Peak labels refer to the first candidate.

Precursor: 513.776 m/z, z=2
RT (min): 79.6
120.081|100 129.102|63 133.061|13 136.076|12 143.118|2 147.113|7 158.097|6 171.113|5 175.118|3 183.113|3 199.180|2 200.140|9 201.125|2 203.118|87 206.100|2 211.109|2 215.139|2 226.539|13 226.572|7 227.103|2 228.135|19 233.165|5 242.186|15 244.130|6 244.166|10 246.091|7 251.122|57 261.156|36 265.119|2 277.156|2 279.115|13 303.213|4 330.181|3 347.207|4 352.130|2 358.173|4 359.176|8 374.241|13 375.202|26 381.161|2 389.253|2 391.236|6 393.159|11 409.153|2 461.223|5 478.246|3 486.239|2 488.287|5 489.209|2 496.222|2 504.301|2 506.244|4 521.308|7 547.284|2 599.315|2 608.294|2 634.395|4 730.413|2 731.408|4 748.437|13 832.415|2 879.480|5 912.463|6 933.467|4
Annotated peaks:
133.061  y1 +N
261.156  y2 +K
374.241  y3 +L
521.308  y4 +F
634.395  y5 +L
748.437  y6 +N
879.480  y7 +M
279.115  b2 +FM
393.159  b3 +N
506.244  b4 +L
244.130  y2-NH3
731.408  y6-NH3
251.122  a2
478.246  a4
200.140  int(NL-CO)
228.135  int(NL)
242.186  int(LK)
246.091  int(MN)
359.176  int(MNL)
375.202  int(NLF)
389.253  int(FLK)
488.287  int(NLFL)
120.081  imm(F)
Top hit: FMNLFLKN - 99%
Elemental formula: C49H75N11O11S
Explained intensity: 56%
From protein: Sodium ion-translocating decarboxylase subunit beta (CBS1_05675, A0ABX5QS03)
Residues: 315-322
Organism: Fervidobacterium changbaicum
Peptide ends: one end was not made by the enzyme
Order not shown by the fragments: none

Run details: The sample was sourced from Fervidobacterium changbaicum. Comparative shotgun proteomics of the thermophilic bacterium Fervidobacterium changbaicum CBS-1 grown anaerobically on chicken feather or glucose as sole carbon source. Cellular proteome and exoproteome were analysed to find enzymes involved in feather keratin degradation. Sample details: strain: CBS-1; genome: CP026721. Enzyme used for proteolysis: trypsin. Spectra from Orbitrap Exploris 480.